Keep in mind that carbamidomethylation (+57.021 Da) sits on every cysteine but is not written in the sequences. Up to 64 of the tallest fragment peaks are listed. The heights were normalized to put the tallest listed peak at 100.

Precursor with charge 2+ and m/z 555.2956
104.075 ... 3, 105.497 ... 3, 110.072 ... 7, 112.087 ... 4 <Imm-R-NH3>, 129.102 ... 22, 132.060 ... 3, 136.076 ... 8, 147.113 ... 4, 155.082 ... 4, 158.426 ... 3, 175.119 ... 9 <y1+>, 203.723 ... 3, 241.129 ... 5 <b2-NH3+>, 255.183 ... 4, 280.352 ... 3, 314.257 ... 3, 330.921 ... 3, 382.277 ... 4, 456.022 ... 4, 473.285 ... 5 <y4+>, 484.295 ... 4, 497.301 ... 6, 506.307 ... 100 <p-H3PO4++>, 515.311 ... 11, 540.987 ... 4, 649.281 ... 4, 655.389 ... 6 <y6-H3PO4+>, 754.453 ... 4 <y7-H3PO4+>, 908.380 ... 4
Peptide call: TRVLS(ph)LQGR (confidence 99%)
Modified residues: phosphorylation on S5
Elemental formula: C43H81N16O16P
Monoisotopic mass: 1108.5754 Da
Error: +1.1 ppm
Share of listed intensity explained: 54%
Bond coverage: 2 of 8
Protein: Ubiquitin carboxyl-terminal hydrolase MINDY-1 (MINDY1, Q8N5J2)
Protein positions: 437-445
Species: Homo sapiens
Measured neutral mass: 1108.577 Da
Residues the ladder does not order: T1-S5, L6-G8

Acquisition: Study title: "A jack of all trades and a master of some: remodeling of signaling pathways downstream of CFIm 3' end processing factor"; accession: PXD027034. Organism: Homo sapiens. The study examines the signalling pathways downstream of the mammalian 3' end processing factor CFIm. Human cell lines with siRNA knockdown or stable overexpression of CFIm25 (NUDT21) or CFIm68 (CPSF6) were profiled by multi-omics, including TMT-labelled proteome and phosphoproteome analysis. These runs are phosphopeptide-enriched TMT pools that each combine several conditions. Recorded for this sample: material: cultured cells (cell line). Spectra from Q Exactive HF.